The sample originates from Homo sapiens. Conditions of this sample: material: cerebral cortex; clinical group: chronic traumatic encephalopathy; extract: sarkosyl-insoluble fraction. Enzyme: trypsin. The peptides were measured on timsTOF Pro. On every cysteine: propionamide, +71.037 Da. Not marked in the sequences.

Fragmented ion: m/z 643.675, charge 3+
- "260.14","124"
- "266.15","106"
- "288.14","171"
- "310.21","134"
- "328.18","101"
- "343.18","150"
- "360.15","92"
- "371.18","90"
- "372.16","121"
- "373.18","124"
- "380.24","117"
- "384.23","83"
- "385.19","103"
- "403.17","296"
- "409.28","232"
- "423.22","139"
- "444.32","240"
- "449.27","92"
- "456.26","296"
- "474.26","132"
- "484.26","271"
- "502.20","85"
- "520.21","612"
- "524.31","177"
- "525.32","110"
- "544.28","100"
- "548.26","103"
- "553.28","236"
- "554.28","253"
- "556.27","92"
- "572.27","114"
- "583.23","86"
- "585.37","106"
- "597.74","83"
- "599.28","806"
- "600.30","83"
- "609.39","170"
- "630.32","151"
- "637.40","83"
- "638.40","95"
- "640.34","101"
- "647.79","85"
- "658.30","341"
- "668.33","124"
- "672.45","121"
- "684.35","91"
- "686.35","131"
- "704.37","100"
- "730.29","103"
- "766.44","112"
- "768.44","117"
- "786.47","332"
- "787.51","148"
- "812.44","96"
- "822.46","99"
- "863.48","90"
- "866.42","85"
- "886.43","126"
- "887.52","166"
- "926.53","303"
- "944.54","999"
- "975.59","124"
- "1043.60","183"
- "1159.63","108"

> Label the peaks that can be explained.
444.32 (y4), 786.47 (y7), 887.52 (y8), 944.54 (y9), 1043.60 (y10), 288.14 (b2), 385.19 (b3), 484.26 (b4), 658.30 (b5), 886.43 (b7), 926.53 (y9-H2O), 812.44 (y15-H2O++), 260.14 (a2), 456.26 (a4), 630.32 (a5), 310.21 (int LPV), 328.18 (int IDV), 371.18 (int PVC), 403.17 (int CID), 599.28 (int PVCID)

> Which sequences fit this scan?
CLPVCIDVGTDNIALLK
Conf.: almost certain